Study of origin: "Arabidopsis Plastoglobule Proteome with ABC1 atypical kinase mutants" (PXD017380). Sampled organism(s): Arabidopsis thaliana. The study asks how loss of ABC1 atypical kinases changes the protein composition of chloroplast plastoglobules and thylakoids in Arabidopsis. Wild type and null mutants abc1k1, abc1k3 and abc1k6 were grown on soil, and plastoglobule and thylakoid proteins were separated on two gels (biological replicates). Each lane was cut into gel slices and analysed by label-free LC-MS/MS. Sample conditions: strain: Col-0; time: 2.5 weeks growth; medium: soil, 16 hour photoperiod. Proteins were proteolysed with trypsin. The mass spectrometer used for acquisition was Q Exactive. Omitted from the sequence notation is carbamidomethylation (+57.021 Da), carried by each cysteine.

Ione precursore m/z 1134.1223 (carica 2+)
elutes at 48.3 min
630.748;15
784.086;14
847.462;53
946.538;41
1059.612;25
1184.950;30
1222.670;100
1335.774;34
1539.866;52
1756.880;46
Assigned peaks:
847.46 → y9
946.54 → y10 +V
1059.61 → y11 +L
1222.67 → y12 +Y
1335.77 → y13 +I
1539.87 → y15 +GF
What it could be:
1. LIVDASEGFIYLVSSIGVTGAR (90%)
Modifications: none
Formula: C103H167N25O32
Calculated mass: 2266.2209 Da
Intensity explained: 74%
Cleavages seen: 6 of 21
Species: Arabidopsis thaliana
Stretches of unproven order: L1-E7, G8-F9, S14-R22